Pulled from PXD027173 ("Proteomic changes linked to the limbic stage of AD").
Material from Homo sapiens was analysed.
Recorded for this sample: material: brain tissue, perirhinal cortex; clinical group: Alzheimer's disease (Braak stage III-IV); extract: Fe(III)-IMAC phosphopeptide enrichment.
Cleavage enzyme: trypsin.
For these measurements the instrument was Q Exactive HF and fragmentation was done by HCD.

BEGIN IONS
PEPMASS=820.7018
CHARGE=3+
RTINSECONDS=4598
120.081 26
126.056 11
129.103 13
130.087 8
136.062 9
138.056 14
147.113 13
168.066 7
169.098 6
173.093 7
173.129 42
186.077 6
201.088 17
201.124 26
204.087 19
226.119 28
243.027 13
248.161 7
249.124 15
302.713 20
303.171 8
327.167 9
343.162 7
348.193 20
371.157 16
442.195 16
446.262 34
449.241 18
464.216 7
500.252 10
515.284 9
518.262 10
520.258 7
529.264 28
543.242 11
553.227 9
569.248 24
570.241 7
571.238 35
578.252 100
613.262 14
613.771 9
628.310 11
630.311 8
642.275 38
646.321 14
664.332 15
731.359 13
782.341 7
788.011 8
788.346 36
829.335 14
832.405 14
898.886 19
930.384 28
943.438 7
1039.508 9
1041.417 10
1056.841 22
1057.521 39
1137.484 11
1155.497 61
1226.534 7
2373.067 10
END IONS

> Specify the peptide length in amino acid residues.
The peptide has 23 residues.

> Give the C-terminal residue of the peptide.
Residue: lysine (K).

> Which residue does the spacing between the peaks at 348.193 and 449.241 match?
The gap equals 101.048 and corresponds to threonine (T), which has a residue mass of 101.048.

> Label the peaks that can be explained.
| m/z | ion |
|---|---|
| 147.11 | y1 |
| 248.16 | y2 |
| 446.26 | y4 |
| 613.26 | y5 |
| 829.34 | y7 |
| 930.38 | y8 |
| 1155.50 | y10 |
| 578.25 | y10^2 |
| 1226.53 | y11 |
| 613.77 | y11^2 |
| 898.89 | y17^2 |
| 2373.07 | y22 |
| 201.12 | b2 |
| 348.19 | b3 |
| 449.24 | b4 |
| 664.33 | b6 |
| 129.10 | y1-H2O |
| 130.09 | y1-NH3 |
| 515.28 | y5-H3PO4 |
| 630.31 | y6-H3PO4 |
| 731.36 | y7-H3PO4 |
| 832.41 | y8-H3PO4 |
| 1041.42 | y9-NH3 |
| 1057.52 | y10-H3PO4 |
| 1137.48 | y10-H2O |
| 529.26 | y10-H3PO4^2 |
| 569.25 | y10-H2O^2 |
| 518.26 | b5-H2O |
| 646.32 | b6-H2O |
| 173.13 | a2 |
| 169.10 | AP internal |
| 173.09 | EA-CO internal |
| 201.09 | EA internal |
| 226.12 | QP internal |
| 249.12 | FT internal |
| 327.17 | PQT internal |
| 371.16 | PSGE internal |
| 442.20 | PSGEA internal |
| 464.22 | FTSQ internal |
| 543.24 | PQTTD internal |
| 571.24 | PSGEAE internal |
| 120.08 | immonium F |

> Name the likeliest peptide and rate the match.
SLFTSQPSGEAEAPQTTDS[Phospho]PTTK, probability 99%

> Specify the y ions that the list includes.
y1, y2, y4, y5, y7, y8, y10, y11, y17 and y22.

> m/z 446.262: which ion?
The signal at m/z 446.262 is annotated y4: the last 4 residues (PTTK), charge 1+.

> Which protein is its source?
Inactive tyrosine-protein kinase PEAK1 (PEAK1, Q9H792), residues 819 to 841.